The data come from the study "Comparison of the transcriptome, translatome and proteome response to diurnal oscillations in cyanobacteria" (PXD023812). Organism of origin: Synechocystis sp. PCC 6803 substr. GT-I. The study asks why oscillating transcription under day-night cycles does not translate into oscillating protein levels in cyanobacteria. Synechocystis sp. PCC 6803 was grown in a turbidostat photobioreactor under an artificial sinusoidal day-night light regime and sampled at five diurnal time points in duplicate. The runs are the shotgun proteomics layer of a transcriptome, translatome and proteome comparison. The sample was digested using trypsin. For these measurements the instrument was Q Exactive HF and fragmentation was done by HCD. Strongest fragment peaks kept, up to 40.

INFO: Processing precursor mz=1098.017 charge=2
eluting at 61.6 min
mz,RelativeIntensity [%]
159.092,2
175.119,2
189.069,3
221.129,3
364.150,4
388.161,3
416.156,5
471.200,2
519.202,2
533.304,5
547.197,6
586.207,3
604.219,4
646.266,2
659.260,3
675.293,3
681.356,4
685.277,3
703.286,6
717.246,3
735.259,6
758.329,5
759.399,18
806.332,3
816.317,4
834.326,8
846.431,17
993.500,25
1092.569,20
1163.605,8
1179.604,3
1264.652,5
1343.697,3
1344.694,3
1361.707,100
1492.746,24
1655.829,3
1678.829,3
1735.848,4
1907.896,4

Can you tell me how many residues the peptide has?
The peptide has 21 residues.

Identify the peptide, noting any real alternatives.
- GMVN(deam)GGWMPTAVFSPESGITR (prob. 95%)

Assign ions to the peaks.
175.119,y1
533.304,y5
759.399,y7
846.431,y8
993.500,y9
1092.569,y10
1163.605,y11
1264.652,y12
1361.707,y13
681.356,y13++
1492.746,y14
1678.829,y15
1735.848,y16
1907.896,y18
189.069,b2
703.286,b7
834.326,b8
1343.697,y13-H2O
685.277,b7-H2O
816.317,b8-H2O
675.293,a7
806.332,a8
416.156,int. N(deam)GGW
159.092,imm. W
1344.694,y13-H2O 13C